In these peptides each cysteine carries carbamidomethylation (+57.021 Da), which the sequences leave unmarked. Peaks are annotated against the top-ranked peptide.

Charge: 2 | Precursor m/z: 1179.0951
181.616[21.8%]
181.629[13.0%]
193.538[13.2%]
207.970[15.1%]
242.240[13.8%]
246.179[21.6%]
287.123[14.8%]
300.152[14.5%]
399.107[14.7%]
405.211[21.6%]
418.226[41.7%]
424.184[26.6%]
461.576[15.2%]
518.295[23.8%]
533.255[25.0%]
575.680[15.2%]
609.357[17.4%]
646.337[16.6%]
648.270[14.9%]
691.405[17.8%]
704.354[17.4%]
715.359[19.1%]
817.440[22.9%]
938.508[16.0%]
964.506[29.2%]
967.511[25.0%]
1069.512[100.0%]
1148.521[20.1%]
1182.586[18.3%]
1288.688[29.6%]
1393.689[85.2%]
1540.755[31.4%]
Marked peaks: 246.179 y2 | 418.226 y4 | 533.255 y5 | 646.337 y6 | 1069.512 y9 | 1182.586 y10 | 1393.689 y12 | 1540.755 y13 | 405.211 b3 | 518.295 b4 | 817.440 b7 | 964.506 b8 | 1288.688 b11 | 300.152 int. ELG | 424.184 int. PYY
Match: KFELGLEFPNLPYYIDGDVK, probability 99%
Mods: none
Elemental formula: C113H165N23O32
Share of listed intensity explained: 64%
Bonds covered: 10 of 19
Protein: Glutathione S-transferase class-mu 26 kDa isozyme (P08515)
Residues: 45-64
Taxon: Schistosoma japonicum

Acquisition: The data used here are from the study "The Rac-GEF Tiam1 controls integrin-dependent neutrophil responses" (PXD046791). The biological source of the sample is Mus musculus. Recorded for this sample: material: neutrophils; treatment: fMLP; bait GST-Rac1-G15A; extract: GST-Rac1-G15A pull-down, high-pH reversed-phase fractions. Enzyme used for proteolysis: trypsin. Fragmentation was carried out by HCD, with Orbitrap Fusion Lumos as the instrument.